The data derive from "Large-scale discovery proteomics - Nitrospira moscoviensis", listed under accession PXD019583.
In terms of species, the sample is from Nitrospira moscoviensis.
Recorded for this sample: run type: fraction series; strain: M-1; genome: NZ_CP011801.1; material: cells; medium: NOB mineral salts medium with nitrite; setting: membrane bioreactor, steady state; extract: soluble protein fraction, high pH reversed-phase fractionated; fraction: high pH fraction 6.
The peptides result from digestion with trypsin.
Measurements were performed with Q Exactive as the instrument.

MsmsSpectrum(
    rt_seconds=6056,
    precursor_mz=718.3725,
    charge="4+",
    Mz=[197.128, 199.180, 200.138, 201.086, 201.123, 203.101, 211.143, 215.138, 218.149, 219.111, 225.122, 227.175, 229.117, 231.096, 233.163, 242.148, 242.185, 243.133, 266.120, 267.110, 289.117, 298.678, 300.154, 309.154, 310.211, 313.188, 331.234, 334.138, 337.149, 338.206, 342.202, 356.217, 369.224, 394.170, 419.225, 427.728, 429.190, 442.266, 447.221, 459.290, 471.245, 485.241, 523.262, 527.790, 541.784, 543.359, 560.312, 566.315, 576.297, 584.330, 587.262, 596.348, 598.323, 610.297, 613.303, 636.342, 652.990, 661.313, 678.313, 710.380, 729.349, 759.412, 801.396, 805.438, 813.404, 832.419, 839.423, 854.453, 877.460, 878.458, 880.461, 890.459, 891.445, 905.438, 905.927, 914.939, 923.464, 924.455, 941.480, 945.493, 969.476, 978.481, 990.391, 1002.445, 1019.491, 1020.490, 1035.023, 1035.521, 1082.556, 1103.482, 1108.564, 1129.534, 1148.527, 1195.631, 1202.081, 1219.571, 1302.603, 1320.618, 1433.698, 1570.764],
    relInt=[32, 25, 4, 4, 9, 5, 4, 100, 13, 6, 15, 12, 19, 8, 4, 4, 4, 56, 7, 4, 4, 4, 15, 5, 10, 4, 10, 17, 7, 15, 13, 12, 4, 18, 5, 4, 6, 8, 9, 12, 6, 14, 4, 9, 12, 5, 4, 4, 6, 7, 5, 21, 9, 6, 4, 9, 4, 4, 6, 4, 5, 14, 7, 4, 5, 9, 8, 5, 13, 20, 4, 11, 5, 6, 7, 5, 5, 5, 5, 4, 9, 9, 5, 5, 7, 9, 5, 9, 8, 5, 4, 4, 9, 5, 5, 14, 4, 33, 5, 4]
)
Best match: ELILDAFLKQEHITAEEMYHQLAK, probability 99%
Mods: none; Molecular formula: C130H204N32O39S; Monoisotopic mass: 2869.4684 Da; Error: -2.6 ppm; Explained intensity: 62%; Protein match: Ferric uptake regulation protein (fur, A0A0K2G8T7); Species: Nitrospira moscoviensis
Peak annotations:
mz,ion
199.180,internal-LI-CO
200.138,y2-H2O+
201.086,internal-AE
201.123,y2-NH3+
215.138,a2+
218.149,y2+
219.111,internal-AF
225.122,b2-H2O+
227.175,internal-LI
229.117,internal-LD
242.148,internal-QL
242.185,internal-LK
243.133,b2+
298.678,y5++
300.154,internal-LDA
313.188,internal-QLA
331.234,y3+
334.138,internal-DAF
338.206,b3-H2O+
342.202,internal-ILD
356.217,b3+
442.266,y4-NH3+
447.221,internal-LDAF
459.290,y4+
523.262,internal-KQEH
566.315,b5-H2O+
584.330,b5+
596.348,y5+
610.297,y10++
710.380,b12-H2O++
759.412,y6+
801.396,y20+++
890.459,y7+
905.438,y15-H2O++
905.927,y15-NH3++
969.476,y16-H2O++
978.481,y16++
1019.491,y8+
1020.490,y8+ iso1
1035.023,y17++
1035.521,y17++ iso1
1108.564,y18++
1148.527,y9+
1219.571,y10+
1302.603,y11-H2O+
1320.618,y11+
1433.698,y12+
1570.764,y13+